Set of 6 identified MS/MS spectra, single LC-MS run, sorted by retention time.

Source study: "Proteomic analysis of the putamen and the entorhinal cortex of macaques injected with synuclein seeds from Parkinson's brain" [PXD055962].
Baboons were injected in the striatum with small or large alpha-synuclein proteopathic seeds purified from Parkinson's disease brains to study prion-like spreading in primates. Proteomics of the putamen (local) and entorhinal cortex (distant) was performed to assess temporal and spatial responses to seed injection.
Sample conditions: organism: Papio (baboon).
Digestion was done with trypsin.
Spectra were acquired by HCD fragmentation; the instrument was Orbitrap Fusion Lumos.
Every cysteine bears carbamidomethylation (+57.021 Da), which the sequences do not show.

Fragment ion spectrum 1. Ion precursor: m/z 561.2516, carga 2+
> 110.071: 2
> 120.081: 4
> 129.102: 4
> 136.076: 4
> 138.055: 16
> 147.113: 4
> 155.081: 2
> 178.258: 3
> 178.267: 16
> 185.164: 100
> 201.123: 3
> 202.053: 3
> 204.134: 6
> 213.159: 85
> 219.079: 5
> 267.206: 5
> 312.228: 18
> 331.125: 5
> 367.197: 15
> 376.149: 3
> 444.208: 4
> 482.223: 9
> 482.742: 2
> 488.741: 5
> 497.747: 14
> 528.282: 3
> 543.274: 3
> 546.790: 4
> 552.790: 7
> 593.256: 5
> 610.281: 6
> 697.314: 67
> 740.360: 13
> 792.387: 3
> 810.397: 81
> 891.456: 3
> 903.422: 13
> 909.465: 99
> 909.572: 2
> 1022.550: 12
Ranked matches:
1. AM(ox)YPDYFAK - fairly confident, 90%
Mods: oxidation on M2
Formula: C53H72N10O15S
Share of listed intensity explained: 8%
From protein: NADH dehydrogenase [ubiquinone] 1 beta subcomplex subunit 9 (NDUFB9, A0A8I5MUP4)
Measured neutral mass: 1120.489 Da
Peak labels: y1 +K (147.11); y4 +YFA (528.28); y6 +PD (740.36); y7 +Y (903.42); b2 +AM(ox) (219.08); y1-18 (129.10); y2-17 (201.12); b2-64 (155.08); imm(F) (120.08); imm(Y) (136.08)
Probably mixed in: VLVLSQDYGK [z=2] - y2 (204.13); b2 (213.16); b3 (312.23); y3 (367.20); y4 (482.22); y5 (610.28); y6 (697.31); y7 (810.40); y8 (909.47); y9 (1022.55)

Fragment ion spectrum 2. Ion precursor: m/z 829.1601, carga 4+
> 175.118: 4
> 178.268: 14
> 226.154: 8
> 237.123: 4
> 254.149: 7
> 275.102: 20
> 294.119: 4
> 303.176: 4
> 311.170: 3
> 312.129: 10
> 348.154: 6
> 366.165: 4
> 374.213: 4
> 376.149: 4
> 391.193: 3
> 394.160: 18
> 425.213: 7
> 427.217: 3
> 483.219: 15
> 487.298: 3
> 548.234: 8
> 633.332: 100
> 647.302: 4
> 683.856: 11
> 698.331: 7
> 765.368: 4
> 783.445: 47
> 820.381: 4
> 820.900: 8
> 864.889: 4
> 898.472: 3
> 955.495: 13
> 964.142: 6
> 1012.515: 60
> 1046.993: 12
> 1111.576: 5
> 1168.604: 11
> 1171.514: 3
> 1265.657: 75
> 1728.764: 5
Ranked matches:
1. SSHLPTEVIEKPPAVPVSFEFSDAKDDSER - fairly confident, 90%
Mods: none
Formula: C146H225N37O51
Share of listed intensity explained: 13%
From protein: Microtubule associated protein 1B (MAP1B, A0A096NBM8)
Measured neutral mass: 3312.611 Da
Peak labels: y1 +R (175.12); y3 +SE (391.19); y7 (820.38); y15 (1728.76); y15^2 (864.89); y19^2 (1046.99); y19^3 (698.33); b3 +SSH (312.13); b4 +L (425.21); b25^3 (898.47); y6-18^2 (366.17); b3-18 (294.12)

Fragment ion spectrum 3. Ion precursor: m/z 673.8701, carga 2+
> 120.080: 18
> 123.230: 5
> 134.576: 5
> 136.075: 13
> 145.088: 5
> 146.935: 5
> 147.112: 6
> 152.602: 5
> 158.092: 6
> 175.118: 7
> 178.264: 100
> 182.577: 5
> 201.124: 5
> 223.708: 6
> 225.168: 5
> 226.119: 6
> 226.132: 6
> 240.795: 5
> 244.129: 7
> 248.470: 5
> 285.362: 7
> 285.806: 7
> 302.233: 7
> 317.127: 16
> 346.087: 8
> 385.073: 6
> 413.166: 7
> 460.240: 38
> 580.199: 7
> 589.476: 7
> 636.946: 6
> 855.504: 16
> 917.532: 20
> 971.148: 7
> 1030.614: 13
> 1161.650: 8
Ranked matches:
1. NAMITVLENTIK - fairly confident, 90%
Mods: none
Formula: C58H103N15O19S
Share of listed intensity explained: 17%
From protein: Coiled-coil domain containing 92 (CCDC92, A0A096MN46)
Measured neutral mass: 1345.726 Da
Peak labels: y1 +K (147.11); y8 (917.53); y9 +I (1030.61); y10 +M (1161.65); b3 +NAM (317.13); a2 (158.09)

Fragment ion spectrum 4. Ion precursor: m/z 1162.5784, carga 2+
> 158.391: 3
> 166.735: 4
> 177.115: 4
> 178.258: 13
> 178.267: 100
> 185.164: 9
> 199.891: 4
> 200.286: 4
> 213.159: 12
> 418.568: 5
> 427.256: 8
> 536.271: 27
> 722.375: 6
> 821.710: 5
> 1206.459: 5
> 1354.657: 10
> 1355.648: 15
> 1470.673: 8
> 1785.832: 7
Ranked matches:
1. LVVDLTDVDPDVAYSSVPYEK - fairly confident, 90%
Mods: none
Formula: C105H162N22O37
Share of listed intensity explained: 29%
From protein: Leukotriene A(4) hydrolase (LTA4H, A0A8I5NWJ3)
Measured neutral mass: 2323.142 Da
Peak labels: y4 (536.27); y6 +SV (722.38); y12 (1354.66); b2 +LV (213.16); b4 +VD (427.26); a2 (185.16)

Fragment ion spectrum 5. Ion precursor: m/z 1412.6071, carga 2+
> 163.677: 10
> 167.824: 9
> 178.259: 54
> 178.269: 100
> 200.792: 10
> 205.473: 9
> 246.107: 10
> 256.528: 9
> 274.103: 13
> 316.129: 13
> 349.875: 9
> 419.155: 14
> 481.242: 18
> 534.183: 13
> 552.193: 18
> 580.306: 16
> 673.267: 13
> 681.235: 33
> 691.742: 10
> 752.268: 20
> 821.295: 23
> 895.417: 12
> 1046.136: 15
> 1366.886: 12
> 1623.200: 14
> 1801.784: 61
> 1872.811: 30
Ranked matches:
1. (ac)-SGSYDEASLAPEETTDSFWEVGNYK - fairly confident, 90%
Mods: acetylation on the N-terminus
Formula: C124H174N28O48
Share of listed intensity explained: 54%
From protein: Protein kinase C and casein kinase substrate in neurons protein 1 (PACSIN1, A0A096NHL6)
Measured neutral mass: 2823.200 Da
Peak labels: y4 (481.24); y5 +V (580.31); y7 +WE (895.42); y15 (1801.78); y16 +A (1872.81); b3 +(ac)-SGS (274.10); b5 +YD (552.19); b6 +E (681.24); b7 +A (752.27); b4-18 (419.16); b5-18 (534.18); b8-18 (821.30); a3 (246.11); internal WE (316.13); internal PEETTD (673.27)

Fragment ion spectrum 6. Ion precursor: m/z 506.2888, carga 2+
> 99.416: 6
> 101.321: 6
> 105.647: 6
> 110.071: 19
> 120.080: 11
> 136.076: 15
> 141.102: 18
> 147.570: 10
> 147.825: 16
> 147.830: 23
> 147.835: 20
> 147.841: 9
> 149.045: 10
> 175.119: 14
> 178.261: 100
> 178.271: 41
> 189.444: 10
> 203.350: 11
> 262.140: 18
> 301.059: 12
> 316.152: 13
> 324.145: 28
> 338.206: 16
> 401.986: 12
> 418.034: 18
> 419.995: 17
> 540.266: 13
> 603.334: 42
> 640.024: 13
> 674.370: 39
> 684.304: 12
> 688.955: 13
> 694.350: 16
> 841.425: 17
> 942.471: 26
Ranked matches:
1. (pyro)-QLLADLIDK - fairly confident, 90%
Mods: cyclisation to pyroglutamate on the N-terminus
Formula: C46H78N10O15
Share of listed intensity explained: 17%
From protein: Plexin-A4 (PLXNA4, A0A096NEW7)
Measured neutral mass: 1010.563 Da
Peak labels: y2 +DK (262.14); y5 +DLI (603.33); y6 +A (674.37); b3 +(pyro)-QLL (338.21)